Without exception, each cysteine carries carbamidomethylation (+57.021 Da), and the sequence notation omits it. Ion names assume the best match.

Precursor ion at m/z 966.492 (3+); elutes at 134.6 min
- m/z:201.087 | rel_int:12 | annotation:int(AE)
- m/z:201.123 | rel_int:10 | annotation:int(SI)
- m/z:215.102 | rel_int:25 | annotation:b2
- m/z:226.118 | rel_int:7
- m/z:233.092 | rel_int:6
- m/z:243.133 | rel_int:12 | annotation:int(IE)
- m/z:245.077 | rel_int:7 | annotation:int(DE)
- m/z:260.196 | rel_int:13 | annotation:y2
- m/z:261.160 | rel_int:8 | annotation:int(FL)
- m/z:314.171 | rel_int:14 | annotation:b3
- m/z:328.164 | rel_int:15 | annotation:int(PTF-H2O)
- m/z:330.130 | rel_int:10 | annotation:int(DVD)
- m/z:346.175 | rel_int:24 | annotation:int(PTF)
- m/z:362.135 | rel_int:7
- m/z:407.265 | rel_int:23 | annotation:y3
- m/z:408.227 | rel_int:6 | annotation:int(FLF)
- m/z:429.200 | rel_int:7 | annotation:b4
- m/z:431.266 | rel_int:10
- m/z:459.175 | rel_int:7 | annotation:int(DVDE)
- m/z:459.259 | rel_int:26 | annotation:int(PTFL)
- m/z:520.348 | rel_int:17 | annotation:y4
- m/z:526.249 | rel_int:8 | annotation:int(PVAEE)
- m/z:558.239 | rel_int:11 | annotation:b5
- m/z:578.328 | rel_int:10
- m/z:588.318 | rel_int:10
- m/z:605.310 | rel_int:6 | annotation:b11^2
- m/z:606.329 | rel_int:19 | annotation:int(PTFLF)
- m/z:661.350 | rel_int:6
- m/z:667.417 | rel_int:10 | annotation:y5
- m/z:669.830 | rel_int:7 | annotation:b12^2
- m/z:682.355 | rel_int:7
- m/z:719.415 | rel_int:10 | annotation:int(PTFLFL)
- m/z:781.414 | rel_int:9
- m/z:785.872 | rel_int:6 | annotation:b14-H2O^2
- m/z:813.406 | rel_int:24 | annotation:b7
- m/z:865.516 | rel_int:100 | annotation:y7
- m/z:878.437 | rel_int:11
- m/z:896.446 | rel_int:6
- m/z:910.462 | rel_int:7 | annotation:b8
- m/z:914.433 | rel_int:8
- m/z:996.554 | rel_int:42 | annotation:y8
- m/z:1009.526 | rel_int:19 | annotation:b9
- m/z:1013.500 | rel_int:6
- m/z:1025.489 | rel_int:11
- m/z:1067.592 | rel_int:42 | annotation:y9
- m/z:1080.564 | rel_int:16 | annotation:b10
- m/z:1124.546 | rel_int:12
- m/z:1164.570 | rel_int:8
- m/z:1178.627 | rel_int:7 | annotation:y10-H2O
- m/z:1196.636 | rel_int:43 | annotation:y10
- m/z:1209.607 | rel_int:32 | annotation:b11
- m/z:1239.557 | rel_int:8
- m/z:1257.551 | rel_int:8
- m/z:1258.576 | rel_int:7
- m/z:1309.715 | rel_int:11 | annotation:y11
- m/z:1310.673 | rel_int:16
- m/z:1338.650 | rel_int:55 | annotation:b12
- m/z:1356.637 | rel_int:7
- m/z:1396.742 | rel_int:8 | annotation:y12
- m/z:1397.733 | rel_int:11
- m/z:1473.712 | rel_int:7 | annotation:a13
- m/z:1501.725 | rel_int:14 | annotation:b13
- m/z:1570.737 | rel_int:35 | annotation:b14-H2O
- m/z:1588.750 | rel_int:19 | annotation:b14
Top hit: VDVDEVRPVAEEYSIEAMPTFLFLK [99%]
Modified residues: none; Elemental formula: C133H205N29O41S; Theoretical neutral mass: 2896.4568 Da; Explained intensity: 81%; Backbone bonds with an ion: 20 of 24; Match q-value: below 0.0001; Order not fixed by the main ion series: V1-D2, V6-R7, P19-T20, L24-K25

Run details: The origin of the sample is Glycine max. The peptides come from proteins digested with trypsin. Instrument = Q Exactive HF.